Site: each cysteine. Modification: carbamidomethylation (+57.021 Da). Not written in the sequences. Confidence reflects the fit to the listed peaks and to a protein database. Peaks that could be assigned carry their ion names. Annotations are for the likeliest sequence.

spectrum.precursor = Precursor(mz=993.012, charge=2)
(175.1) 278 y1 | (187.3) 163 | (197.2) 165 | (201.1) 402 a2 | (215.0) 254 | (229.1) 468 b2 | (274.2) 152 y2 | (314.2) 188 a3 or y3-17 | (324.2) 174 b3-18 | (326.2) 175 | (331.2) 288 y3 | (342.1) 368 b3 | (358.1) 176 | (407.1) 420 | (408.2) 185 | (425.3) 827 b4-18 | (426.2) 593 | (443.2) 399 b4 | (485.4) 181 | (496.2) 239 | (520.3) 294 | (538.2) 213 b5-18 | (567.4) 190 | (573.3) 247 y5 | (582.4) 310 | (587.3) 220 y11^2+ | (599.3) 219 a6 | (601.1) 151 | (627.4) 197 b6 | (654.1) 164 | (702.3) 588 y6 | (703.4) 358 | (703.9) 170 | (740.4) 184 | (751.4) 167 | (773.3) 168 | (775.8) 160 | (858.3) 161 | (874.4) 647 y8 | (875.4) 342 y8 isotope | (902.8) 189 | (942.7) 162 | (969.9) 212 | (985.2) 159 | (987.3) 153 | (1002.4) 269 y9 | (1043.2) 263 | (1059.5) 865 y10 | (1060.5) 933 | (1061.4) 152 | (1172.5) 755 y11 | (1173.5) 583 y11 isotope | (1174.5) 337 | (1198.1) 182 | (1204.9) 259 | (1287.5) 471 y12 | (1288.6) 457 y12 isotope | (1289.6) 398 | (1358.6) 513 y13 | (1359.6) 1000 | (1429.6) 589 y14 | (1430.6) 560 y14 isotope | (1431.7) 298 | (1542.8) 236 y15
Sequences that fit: {"EVITLAADLGQGDELEGVR": 0.99}
Elemental formula: C84H141N23O32
Theoretical neutral mass: 1984.0113 Da
Share of listed intensity explained: 54%
Bonds covered: 15 of 18
From protein: Argininosuccinate synthase (argG, Q117P0)
Position in protein: 32-50
Species: Trichodesmium erythraeum
Order not fixed by the main ion series: E1-V2, G12-D13, L15-E16

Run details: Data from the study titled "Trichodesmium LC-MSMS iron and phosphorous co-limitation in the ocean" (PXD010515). The analysed material came from Trichodesmium erythraeum IMS101. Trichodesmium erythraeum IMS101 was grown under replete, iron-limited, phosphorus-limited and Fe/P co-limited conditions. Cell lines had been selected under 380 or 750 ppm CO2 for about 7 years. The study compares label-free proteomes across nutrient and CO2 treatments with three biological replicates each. Conditions of this sample: strain: IMS101. Digestion: trypsin. The mass spectrometer used for acquisition was Orbitrap Fusion. Fragment m/z values are accurate only to about 0.5.